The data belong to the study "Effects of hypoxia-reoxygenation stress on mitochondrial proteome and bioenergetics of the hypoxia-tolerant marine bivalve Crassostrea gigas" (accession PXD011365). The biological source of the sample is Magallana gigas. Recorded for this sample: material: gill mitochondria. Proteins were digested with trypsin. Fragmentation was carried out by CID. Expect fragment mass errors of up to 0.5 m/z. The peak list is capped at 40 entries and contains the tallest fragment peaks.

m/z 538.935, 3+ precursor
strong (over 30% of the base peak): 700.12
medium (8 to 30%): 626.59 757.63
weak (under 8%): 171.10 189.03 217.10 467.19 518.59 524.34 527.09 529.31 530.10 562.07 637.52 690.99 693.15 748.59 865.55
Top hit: TDFEETVKEELFK (90%)
PTMs: none
Chemical formula: C73H111N15O26
Calculated mass: 1613.7825 Da
Matched intensity: 87%
Bonds covered: 4 of 12
Residues the ladder does not order: E5-K13
Fragment ions:
* 562.07 = y9^2
* 626.59 = y10^2
* 700.12 = y11^2
* 757.63 = y12^2
* 217.10 = b2
* 748.59 = y12-H2O^2